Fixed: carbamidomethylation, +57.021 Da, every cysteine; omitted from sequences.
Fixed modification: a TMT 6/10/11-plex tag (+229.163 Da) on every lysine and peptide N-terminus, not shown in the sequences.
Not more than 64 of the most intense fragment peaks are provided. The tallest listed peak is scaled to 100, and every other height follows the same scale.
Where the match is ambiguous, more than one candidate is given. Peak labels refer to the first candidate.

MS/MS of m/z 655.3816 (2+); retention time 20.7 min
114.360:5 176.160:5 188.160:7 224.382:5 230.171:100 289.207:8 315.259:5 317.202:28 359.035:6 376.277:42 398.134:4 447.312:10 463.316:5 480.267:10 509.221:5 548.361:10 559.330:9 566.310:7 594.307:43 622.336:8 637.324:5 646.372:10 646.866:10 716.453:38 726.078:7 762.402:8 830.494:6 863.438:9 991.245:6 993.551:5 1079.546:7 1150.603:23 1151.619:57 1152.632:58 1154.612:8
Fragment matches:
230.171 cleaved tag
289.207 a1
317.202 b1
376.277 y1
447.312 y2
480.267 b2
548.361 y3
566.310 a3
594.307 b3
646.372 parent-H2O(2+)
646.866 parent-NH3(2+)
716.453 y5
762.402 b5
830.494 y6
863.438 b6
993.551 y7
Call: SYNPATAK, 0.99
Modifications: only the fixed ones
Molecular formula: C53[13C]8H98N12[15N]2O17
Monoisotopic mass: 1308.7443 Da
Mass error: +3.3 ppm
Intensity explained: 59%
Backbone bonds with an ion: 6 of 7
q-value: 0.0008
Protein: Carbonic anhydrase 1 (CA1, P00915)
Species: Homo sapiens
Termini: one end was not made by the enzyme
Order not fixed by the main ion series: P4-A5

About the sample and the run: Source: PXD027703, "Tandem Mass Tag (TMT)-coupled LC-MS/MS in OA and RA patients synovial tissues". Origin (species): Homo sapiens. Sample details: run type: fraction series; material: synovial tissue; mixed groups: rheumatoid arthritis pools and osteoarthritis pools; extract: high pH reversed-phase peptide fraction. The protease used was trypsin. Fragment spectra were generated by HCD and measured on Q Exactive.